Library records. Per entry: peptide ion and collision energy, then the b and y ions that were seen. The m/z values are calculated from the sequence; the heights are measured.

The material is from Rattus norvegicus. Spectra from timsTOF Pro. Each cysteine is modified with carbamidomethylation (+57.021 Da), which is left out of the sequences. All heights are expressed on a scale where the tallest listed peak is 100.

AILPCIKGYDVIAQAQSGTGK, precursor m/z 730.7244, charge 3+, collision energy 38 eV
{305.182, 88%} = y3
{449.235, 85%} = y5
{555.296, 71%} = b5
{577.294, 81%} = y6
{615.831, 65%} = b11++
{648.331, 50%} = y7
{668.380, 8%} = b6
{669.338, 67%} = y13++
{776.390, 37%} = y8
{847.427, 74%} = y9
{853.496, 40%} = b8
{943.496, 28%} = b18++
{946.980, 100%} = y18++
{960.511, 53%} = y10
{1003.522, 37%} = y19++
{1059.579, 68%} = y11
{1131.587, 18%} = b10
{1230.655, 78%} = b11
{1337.670, 38%} = y13
{1394.691, 18%} = y14

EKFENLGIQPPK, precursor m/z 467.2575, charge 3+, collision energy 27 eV
{244.166, 72%} = y2
{324.653, 67%} = b5++
{341.218, 100%} = y3
{405.213, 13%} = b3
{469.277, 38%} = y4
{534.256, 25%} = b4
{582.361, 25%} = y5
{635.861, 29%} = y11++
{639.382, 59%} = y6
{648.299, 69%} = b5
{818.404, 26%} = b7
{931.488, 33%} = b8

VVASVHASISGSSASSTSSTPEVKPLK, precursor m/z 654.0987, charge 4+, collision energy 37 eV
{260.197, 46%} = y2
{357.250, 26%} = y3
{405.758, 15%} = y7++
{456.282, 58%} = b5
{485.345, 19%} = y4
{584.413, 34%} = y5
{637.354, 54%} = y12++
{664.378, 16%} = b7
{670.844, 58%} = b15++
{680.870, 43%} = y13++
{713.456, 52%} = y6
{759.904, 100%} = y15++
{803.420, 36%} = y16++
{810.508, 52%} = y7
{864.494, 20%} = b9
{875.447, 45%} = y18++
{911.556, 27%} = y8
{998.588, 31%} = y9
{1008.547, 45%} = b11
{1079.553, 31%} = y22++
{1085.620, 12%} = y10
{1186.668, 21%} = y11
{1273.700, 37%} = y12

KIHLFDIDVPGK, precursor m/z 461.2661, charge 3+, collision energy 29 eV
{204.134, 15%} = y2
{258.145, 23%} = y5++
{301.187, 100%} = y3
{377.716, 23%} = b6++
{379.245, 30%} = b3
{400.255, 26%} = y4
{434.258, 18%} = b7++
{491.771, 14%} = b8++
{492.329, 17%} = b4
{515.282, 46%} = y5
{570.806, 18%} = y10++
{627.348, 16%} = y11++
{628.366, 25%} = y6
{639.398, 17%} = b5
{743.393, 23%} = y7
{754.425, 42%} = b6
{867.509, 10%} = b7
{890.462, 9%} = y8
{982.536, 20%} = b8
{1003.546, 7%} = y9
{1081.604, 5%} = b9

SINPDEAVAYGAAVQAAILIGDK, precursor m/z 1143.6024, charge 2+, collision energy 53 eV
{315.166, 98%} = b3
{319.161, 100%} = y3
{432.245, 51%} = y4
{658.413, 26%} = y6
{727.326, 67%} = b7
{800.488, 88%} = y8
{826.394, 88%} = b8
{897.431, 78%} = b9
{928.546, 75%} = y9
{1027.615, 37%} = y10
{1060.495, 15%} = b10
{1226.710, 72%} = y13
{1460.811, 37%} = y15

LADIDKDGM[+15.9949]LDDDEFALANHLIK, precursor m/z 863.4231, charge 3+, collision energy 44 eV
{260.197, 57%} = y2
{300.155, 37%} = b3
{348.214, 50%} = y6++
{373.281, 29%} = y3
{404.756, 35%} = y7++
{510.340, 36%} = y4
{528.266, 43%} = b5
{578.330, 52%} = y10++
{624.383, 36%} = y5
{656.361, 21%} = b6
{695.420, 67%} = y6
{771.388, 28%} = b7
{781.830, 31%} = b14++
{808.504, 42%} = y7
{828.410, 30%} = b8
{879.541, 100%} = y8
{890.883, 51%} = b16++
{1026.609, 41%} = y9
{1031.001, 37%} = y18++
{1088.515, 38%} = y19++
{1088.529, 6%} = b10
{1145.057, 30%} = y20++
{1155.652, 7%} = y10
{1165.036, 43%} = b21++
{1202.570, 36%} = y21++
{1203.556, 38%} = b11
{1221.578, 30%} = b22++
{1238.089, 75%} = y22++

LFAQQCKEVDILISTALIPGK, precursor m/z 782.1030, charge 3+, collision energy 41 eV
{204.134, 45%} = y2
{261.160, 73%} = b2
{301.187, 100%} = y3
{414.271, 52%} = y4
{503.245, 20%} = b8++
{610.292, 45%} = b10++
{699.440, 78%} = y7
{786.472, 7%} = y8
{899.556, 64%} = y9
{1005.482, 41%} = b8
{1012.640, 37%} = y10
{1219.578, 39%} = b10
{1332.662, 45%} = b11

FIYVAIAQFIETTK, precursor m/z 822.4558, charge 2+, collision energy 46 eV
{261.160, 72%} = b2
{424.223, 44%} = b3
{478.251, 62%} = y4
{523.292, 28%} = b4
{591.335, 70%} = y5
{594.329, 66%} = b5
{738.403, 43%} = y6
{866.462, 50%} = y7
{937.499, 83%} = y8
{1050.583, 93%} = y9
{1121.620, 100%} = y10

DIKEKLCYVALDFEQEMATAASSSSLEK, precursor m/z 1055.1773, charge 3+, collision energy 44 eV
{276.155, 48%} = y2
{476.271, 56%} = y4
{486.256, 39%} = b4
{525.768, 30%} = b8++
{526.267, 59%} = y11++
{563.304, 40%} = y5
{575.302, 28%} = b9++
{610.821, 31%} = b10++
{614.351, 64%} = b5
{650.336, 54%} = y6
{656.308, 20%} = y13++
{667.363, 29%} = b11++
{720.338, 32%} = y14++
{724.876, 52%} = b12++
{727.435, 20%} = b6
{737.368, 59%} = y7
{798.411, 12%} = b13++
{808.405, 75%} = y8
{858.393, 19%} = y16++
{862.932, 100%} = b14++
{879.442, 72%} = y9
{887.466, 26%} = b7
{915.907, 9%} = y17++
{926.961, 40%} = b15++
{972.449, 23%} = y18++
{980.490, 85%} = y10
{991.482, 75%} = b16++
{1007.967, 24%} = y19++
{1050.529, 24%} = b8
{1051.527, 48%} = y11
{1057.003, 49%} = b17++
{1057.502, 36%} = y20++
{1092.521, 36%} = b18++
{1143.045, 42%} = b19++
{1149.597, 31%} = b9
{1178.564, 46%} = b20++
{1182.567, 15%} = y12
{1214.082, 35%} = b21++
{1220.634, 17%} = b10
{1257.598, 27%} = b22++
{1275.591, 21%} = y23++
{1311.610, 38%} = y13
{1333.718, 19%} = b11
{1339.638, 22%} = y24++
{1344.630, 19%} = b24++
{1439.668, 21%} = y14
{1509.210, 22%} = b27++

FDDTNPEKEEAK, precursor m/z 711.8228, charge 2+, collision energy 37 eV
{263.103, 56%} = b2
{378.130, 34%} = b3
{476.235, 49%} = y4
{479.177, 13%} = b4
{593.220, 61%} = b5
{604.330, 49%} = y5
{733.373, 47%} = y6
{819.316, 22%} = b7
{830.425, 100%} = y7
{944.468, 37%} = y8
{947.411, 38%} = b8
{1045.516, 51%} = y9
{1076.453, 26%} = b9
{1205.496, 19%} = b10
{1275.570, 33%} = y11
{1276.533, 16%} = b11

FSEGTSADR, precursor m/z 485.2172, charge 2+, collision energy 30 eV
{290.146, 15%} = y2
{361.183, 18%} = y3
{448.215, 42%} = y4
{549.263, 19%} = y5
{606.284, 100%} = y6
{680.289, 5%} = b7
{735.327, 90%} = y7
{822.359, 64%} = y8